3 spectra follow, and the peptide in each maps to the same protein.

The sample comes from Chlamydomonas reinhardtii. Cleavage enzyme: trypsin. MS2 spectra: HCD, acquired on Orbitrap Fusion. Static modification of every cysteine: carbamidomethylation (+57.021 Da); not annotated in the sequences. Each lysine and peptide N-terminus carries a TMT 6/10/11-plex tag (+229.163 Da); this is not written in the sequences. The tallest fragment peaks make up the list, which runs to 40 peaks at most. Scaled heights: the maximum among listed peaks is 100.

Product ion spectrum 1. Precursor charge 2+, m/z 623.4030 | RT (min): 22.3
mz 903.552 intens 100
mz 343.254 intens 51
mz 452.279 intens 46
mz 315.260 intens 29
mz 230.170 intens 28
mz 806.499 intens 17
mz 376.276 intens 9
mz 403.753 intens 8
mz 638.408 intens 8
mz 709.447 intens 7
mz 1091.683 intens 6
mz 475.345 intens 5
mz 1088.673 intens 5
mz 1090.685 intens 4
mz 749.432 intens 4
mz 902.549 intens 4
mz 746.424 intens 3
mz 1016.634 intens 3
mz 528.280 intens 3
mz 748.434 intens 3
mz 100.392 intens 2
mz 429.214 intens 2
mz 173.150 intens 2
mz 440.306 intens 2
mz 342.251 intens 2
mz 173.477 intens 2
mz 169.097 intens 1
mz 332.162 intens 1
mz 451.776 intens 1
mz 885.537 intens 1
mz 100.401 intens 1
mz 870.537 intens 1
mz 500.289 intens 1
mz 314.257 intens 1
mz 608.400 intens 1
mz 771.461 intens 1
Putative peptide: IPPAYVK, probability 0.99
Interpreted peaks: 376.276 = y1, 475.345 = y2, 638.408 = y3, 709.447 = y4, 806.499 = y5, 403.753 = y5++, 903.552 = y6, 452.279 = y6++, 343.254 = b1, 440.306 = b2, 608.400 = b4, 771.461 = b5, 870.537 = b6, 315.260 = a1, 169.097 = int(PA), 332.162 = int(PAY), 429.214 = int(PPAY), 528.280 = int(PPAYV), 230.170 = cleaved tag

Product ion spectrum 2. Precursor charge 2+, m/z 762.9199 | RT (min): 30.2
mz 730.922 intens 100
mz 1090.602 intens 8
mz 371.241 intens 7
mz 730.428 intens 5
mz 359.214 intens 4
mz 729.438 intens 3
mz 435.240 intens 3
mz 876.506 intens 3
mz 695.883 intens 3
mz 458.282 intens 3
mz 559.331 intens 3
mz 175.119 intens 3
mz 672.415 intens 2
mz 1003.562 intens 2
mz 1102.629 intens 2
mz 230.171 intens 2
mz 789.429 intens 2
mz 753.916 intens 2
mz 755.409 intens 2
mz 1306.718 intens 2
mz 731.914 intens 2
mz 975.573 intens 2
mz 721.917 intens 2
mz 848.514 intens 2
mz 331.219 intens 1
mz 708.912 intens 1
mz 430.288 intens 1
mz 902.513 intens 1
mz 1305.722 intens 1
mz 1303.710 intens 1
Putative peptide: EVTLGFVDLM(+15.99)R, probability 0.99
Interpreted peaks: 175.119 = y1, 435.240 = y3, 359.214 = b1, 458.282 = b2, 559.331 = b3, 672.415 = b4, 729.438 = b5, 876.506 = b6, 975.573 = b7, 1090.602 = b8, 371.241 = y3-CH4SO, 789.429 = y7-CH4SO, 902.513 = y8-CH4SO, 1003.562 = y9-CH4SO, 1102.629 = y10-CH4SO, 331.219 = a1, 430.288 = a2, 848.514 = a6, 730.922 = p-CH4SO++, 753.916 = p-H2O++, 230.171 = cleaved tag

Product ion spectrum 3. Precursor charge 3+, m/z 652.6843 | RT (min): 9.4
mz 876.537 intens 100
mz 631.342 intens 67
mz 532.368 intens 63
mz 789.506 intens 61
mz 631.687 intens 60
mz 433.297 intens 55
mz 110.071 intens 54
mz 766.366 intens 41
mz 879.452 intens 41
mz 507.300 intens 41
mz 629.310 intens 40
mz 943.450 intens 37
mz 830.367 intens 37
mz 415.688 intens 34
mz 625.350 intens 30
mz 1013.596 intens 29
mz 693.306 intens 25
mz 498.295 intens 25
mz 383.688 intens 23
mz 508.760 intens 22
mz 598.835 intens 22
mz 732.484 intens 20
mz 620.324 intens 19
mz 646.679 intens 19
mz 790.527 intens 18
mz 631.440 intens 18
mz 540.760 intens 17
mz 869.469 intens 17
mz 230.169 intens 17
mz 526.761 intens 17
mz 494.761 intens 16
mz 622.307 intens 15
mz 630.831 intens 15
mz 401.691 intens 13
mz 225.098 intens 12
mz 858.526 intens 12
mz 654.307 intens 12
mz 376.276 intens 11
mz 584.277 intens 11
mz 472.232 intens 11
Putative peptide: M(+15.99)SGGDHLHSGTVVGK, probability 0.99
Interpreted peaks: 376.276 = y1, 433.297 = y2, 532.368 = y3, 631.440 = y4, 732.484 = y5, 789.506 = y6, 876.537 = y7, 1013.596 = y8, 507.300 = y8++, 693.306 = b5, 830.367 = b6, 415.688 = b6++, 943.450 = b7, 472.232 = b7++, 540.760 = b8++, 584.277 = b9++, 858.526 = y7-H2O, 498.295 = y8-H2O++, 629.310 = b5-CH4SO, 766.366 = b6-CH4SO, 879.452 = b7-CH4SO, 654.307 = b11-H2O++, 646.679 = p-H2O+++, 225.098 = int(HS), 110.071 = immonium H, 230.169 = cleaved tag

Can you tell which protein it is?
Ribulose bisphosphate carboxylase large chain (rbcL, P00877).

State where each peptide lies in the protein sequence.
IPPAYVK (140-146), MSGGDHLHSGTVVGK (320-334), EVTLGFVDLMR (340-350).

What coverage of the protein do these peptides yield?
7% coverage, from 33 of 475 residues.